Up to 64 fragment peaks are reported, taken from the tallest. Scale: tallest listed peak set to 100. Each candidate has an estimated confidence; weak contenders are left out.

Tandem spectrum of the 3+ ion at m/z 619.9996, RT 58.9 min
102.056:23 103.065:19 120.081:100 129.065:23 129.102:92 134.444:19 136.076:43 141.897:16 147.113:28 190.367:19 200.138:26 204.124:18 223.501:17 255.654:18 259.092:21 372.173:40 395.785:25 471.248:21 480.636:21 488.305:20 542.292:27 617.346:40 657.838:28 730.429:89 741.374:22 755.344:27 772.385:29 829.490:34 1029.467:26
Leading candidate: KDINATEEQVLEEIVK, 0.99
Calculated monoisotopic mass: 1856.9731 Da
Intensity explained: 56%
Bond coverage: 8 of 15
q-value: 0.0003
Protein's organism: Homo sapiens
Order taken from the database: K1-N4, T6-E7, E8-Q9, E13-V15
Ion assignments:
m/z 102.056: E immonium
m/z 129.102: y1-H2O
m/z 147.113: y1
m/z 372.173: int. LEE
m/z 471.248: b4
m/z 488.305: y4
m/z 542.292: b5
m/z 617.346: y5
m/z 730.429: y6
m/z 741.374: b13-H2O++
m/z 755.344: b7-NH3
m/z 772.385: b7
m/z 829.490: y7
m/z 1029.467: b9

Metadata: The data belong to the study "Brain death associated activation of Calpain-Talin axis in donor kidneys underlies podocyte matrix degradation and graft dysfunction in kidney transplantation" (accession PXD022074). Species: Homo sapiens. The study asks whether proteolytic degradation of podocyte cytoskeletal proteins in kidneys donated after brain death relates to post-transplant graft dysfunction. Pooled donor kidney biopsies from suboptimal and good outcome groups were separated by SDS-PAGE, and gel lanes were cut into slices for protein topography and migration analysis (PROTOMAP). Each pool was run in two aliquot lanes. Experimental condition: run type: fraction series; material: kidney cortex biopsy, pooled; fraction: gel slice 11. Protease used: trypsin. Analysis was carried out on Q Exactive HF.